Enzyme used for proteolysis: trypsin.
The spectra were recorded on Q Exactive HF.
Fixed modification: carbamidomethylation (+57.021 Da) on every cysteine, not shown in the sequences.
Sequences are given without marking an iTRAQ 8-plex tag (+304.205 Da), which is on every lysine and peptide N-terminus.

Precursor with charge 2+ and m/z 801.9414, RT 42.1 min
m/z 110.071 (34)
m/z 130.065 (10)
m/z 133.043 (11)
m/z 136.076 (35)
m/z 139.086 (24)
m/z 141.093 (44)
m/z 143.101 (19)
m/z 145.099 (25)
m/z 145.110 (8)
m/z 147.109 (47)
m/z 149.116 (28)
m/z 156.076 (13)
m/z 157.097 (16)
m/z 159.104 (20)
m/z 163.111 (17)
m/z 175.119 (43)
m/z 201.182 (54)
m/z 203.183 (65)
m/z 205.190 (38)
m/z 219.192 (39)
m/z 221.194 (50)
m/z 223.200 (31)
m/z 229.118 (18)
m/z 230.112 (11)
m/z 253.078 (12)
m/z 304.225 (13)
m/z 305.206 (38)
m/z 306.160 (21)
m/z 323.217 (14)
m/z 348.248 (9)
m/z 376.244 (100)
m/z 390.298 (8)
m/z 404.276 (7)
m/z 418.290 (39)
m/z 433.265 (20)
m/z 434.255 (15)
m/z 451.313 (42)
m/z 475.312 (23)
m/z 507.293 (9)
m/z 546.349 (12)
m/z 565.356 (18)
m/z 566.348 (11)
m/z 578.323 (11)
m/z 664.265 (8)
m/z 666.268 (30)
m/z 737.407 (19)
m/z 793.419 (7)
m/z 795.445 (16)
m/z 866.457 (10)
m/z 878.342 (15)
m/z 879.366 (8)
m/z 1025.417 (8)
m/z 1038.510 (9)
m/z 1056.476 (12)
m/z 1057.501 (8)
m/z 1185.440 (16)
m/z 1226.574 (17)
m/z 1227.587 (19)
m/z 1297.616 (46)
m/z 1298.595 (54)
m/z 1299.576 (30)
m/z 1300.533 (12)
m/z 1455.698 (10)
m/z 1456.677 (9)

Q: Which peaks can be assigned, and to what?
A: y1 +K 451.313, y2 +N 565.356, y4 +WD 866.457, b1 +A 376.244, b2 +V 475.312, b4 +FD 737.407, b6 +WD 1038.510, a1 348.248, parent-NH3++ 793.419

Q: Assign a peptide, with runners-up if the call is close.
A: AVFDWDNK (0.98)

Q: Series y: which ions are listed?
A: y1, y2 and y4.

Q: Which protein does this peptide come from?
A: Copine-3 (C7M84_000855, A0A423TVC8), residues 387 to 394.